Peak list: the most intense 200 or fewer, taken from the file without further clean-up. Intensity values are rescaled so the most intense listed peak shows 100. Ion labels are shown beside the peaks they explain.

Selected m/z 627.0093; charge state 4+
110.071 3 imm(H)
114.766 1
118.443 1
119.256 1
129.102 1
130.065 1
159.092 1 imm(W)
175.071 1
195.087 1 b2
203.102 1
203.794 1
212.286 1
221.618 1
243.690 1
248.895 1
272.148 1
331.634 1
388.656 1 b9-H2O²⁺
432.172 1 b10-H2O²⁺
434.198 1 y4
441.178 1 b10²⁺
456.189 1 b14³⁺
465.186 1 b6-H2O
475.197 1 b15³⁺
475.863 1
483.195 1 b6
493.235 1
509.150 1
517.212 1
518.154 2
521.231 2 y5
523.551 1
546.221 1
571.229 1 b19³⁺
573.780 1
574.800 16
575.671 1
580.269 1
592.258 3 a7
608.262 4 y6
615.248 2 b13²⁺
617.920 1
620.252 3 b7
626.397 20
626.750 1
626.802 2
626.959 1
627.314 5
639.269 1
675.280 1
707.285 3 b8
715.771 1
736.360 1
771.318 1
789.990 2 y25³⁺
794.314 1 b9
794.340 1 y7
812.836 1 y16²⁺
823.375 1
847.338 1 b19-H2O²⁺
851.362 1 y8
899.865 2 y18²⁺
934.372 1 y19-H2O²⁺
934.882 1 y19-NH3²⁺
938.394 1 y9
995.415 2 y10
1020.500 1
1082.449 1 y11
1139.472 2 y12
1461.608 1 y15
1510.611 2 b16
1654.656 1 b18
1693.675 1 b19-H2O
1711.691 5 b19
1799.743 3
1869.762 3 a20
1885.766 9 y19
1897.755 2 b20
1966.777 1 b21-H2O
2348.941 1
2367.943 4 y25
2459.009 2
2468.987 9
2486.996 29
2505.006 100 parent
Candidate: HGSGSGHSSSYGQHGSGSGWSSS[+27.9949]SGR (doubtful, 15%) / HGSGSGHSSSYGQHGSGSGWSS[+27.9949]SSGR (doubtful, 10%) / HGSGSGHSSSYGQHGSGSGWSSSS[+27.9949]GR (doubtful, 10%)
The doubt is over which residue is modified.
Observed mass: 2504.008 Da

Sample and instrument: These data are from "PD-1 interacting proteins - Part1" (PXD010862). Taxon: Mus musculus. Experimental condition: material: CD4+ effector T cells; extract: Strep-Tactin affinity purification of PD-1 complexes. Protease used: trypsin. Run on Orbitrap Fusion Lumos. Peaks come from MaxQuant's processed lists, in which most multiply charged fragments are given as 1+.